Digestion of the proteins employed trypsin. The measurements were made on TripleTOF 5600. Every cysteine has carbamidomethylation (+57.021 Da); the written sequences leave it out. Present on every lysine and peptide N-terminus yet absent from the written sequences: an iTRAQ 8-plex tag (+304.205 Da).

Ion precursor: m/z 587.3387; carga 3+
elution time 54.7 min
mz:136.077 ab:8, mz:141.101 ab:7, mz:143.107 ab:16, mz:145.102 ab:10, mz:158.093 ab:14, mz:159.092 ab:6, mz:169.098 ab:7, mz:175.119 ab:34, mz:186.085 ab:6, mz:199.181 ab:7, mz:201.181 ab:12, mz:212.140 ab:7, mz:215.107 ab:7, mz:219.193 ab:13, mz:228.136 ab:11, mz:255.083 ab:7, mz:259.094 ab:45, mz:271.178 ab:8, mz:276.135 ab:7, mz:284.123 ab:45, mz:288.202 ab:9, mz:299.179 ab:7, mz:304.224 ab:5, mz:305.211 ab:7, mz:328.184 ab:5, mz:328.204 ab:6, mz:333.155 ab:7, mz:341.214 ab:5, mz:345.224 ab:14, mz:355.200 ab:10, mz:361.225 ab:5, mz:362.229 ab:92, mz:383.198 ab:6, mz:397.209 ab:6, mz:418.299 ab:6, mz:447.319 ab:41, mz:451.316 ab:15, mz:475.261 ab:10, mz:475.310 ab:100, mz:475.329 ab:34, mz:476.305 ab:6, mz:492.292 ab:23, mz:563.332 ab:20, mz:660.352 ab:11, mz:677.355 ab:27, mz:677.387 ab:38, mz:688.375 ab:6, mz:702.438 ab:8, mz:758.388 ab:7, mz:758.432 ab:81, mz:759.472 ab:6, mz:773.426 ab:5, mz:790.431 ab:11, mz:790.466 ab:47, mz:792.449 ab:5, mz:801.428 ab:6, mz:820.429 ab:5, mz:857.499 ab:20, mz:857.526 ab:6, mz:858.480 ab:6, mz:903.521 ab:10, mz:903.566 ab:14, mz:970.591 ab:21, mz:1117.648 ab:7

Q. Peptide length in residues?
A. Number of residues: 14.

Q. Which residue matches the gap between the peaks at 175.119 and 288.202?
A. The residue matching the gap of 113.083 is leucine or isoleucine (L/I), residue mass 113.084.

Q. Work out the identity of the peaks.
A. y_1+ +R 175.119; y_2+ +L 288.202; y_3+ +G 345.224; y_4+ +F 492.292; y_5+ +A 563.332; y_7+ +IN 790.466; y_10+ +DVL 1117.648; b_1+ +G 362.229; b_2+ +I 475.310; b_5+ +PAD 758.432; b_6+ +V 857.499; b_7+ +L 970.591; y_1-NH3+ 158.093; y_2-NH3+ 271.178; y_3-NH3+ 328.204; y_4-NH3+ 475.261; y_6-NH3+ 660.352; y_7-NH3+ 773.426; a_2+ 447.319; int(PA-CO) 141.101; int(PA) 169.098; int(NA) 186.085; int(IN) 228.136; int(AFG) 276.135; int(PAD) 284.123; int(DVL) 328.184; int(NAF) 333.155; int(IPAD) 397.209; intact tag 305.211

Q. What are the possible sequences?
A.
1) GIPADVLINAFGLR | 99%

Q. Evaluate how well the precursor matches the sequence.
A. Theory gives m/z 587.3506; the error is then -20.2 ppm.

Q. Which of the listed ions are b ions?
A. b1, b2, b5, b6 and b7.

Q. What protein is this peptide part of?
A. Cupin type-1 domain-containing protein (Ahy_B02g058604, A0A445AEY9), residues 575 to 588.